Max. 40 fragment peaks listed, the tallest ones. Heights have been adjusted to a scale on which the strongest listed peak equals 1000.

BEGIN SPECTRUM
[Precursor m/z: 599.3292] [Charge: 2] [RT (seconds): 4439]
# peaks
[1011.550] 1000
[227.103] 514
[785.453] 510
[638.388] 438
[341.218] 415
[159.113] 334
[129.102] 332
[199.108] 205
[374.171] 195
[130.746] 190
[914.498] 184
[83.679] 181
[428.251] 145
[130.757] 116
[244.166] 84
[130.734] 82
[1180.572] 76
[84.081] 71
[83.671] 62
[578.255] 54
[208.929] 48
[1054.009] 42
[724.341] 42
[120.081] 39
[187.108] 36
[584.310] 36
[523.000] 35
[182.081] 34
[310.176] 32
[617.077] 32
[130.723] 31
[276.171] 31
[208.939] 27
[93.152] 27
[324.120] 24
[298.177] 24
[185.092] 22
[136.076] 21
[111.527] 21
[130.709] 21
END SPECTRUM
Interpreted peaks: 244.166 y2, 341.218 y3, 428.251 y4, 638.388 y6, 785.453 y7, 914.498 y8, 1011.550 y9, 187.108 b2, 129.102 y1-H2O, 159.113 a2, 185.092 int(SP), 199.108 int(PE-CO), 227.103 int(PE), 298.177 int(PLS), 374.171 int(PEF), 584.310 int(PEFPL), 84.081 immonium K-NH3, 120.081 immonium F
Leading candidate: SVPEFPLSPPK [secure, 99%]
Mods: none
Elemental formula: C57H88N12O16
Explained intensity: 79%
Backbone bonds with an ion: 7 of 10
Protein: Stathmin (STMN1, P16949)
Observed mass: 1196.644 Da
Order taken from the database: S1-V2, P6-L7, P10-K11

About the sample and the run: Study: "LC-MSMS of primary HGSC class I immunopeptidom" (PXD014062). Sample: Homo sapiens. Experimental condition: material: ovarian tumor tissue; clinical group: high-grade serous ovarian carcinoma; extract: MHC class I immunoprecipitated peptides (W6/32). A protease was not used on the sample before the peptides were measured. Data were collected on Q Exactive HF.